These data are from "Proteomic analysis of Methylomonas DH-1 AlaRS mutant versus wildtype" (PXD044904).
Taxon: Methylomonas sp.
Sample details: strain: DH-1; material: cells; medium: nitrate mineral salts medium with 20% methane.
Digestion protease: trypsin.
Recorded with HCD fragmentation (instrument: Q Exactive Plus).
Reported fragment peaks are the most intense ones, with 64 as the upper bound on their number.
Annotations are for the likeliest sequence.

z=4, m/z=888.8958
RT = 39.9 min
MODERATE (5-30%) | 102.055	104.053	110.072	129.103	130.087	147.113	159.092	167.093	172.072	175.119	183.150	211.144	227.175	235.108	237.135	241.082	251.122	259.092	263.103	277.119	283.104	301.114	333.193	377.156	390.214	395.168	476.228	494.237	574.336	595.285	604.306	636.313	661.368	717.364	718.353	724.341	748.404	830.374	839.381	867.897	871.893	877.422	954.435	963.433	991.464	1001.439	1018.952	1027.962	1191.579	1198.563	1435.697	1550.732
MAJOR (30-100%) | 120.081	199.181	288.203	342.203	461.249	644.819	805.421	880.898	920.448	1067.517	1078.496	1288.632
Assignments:
mz,ion
147.113,y1 +K
333.193,y2 +W
390.214,y3 +G
461.249,y4 +A
574.336,y5 +I
661.368,y6 +S
748.404,y7 +S
805.421,y8 +G
920.448,y9 +D
1067.517,y10 +F
1198.563,y11 +M
395.168,b3 +EQH
494.237,b4 +V
595.285,b5 +T
839.381,b14^2
963.433,b16^2 +TF
1027.962,b17^2 +E
129.103,y1-H2O
130.087,y1-NH3
241.082,b2-NH3
377.156,b3-H2O
476.228,b4-H2O
724.341,b6-H2O
830.374,b14-H2O^2
880.898,b15-H2O^2
954.435,b16-H2O^2
1018.952,b17-H2O^2
102.055,a1
172.072,internal GN
235.108,internal FD-CO
237.135,internal HV
259.092,internal EE
263.103,internal FD
277.119,internal FE
283.104,internal EGN-H2O
301.114,internal EGN
104.053,imm. M
110.072,imm. H
120.081,imm. F
159.092,imm. W
Leading candidate: EQHVTFPAH[+57.0215]TIDEDTFEEGNMFDGSSIAGWK
Estimated confidence: 0.40
Runners-up: EQHVTFPAHTIDE[+57.0215]DTFEEGNMFDGSSIAGWK [0.10]; EQHVTFPAHTID[+57.0215]EDTFEEGNMFDGSSIAGWK [0.10]; EQHVTFPAHTIDED[+57.0215]TFEEGNMFDGSSIAGWK [0.10]
Neutral mass: 3551.554 Da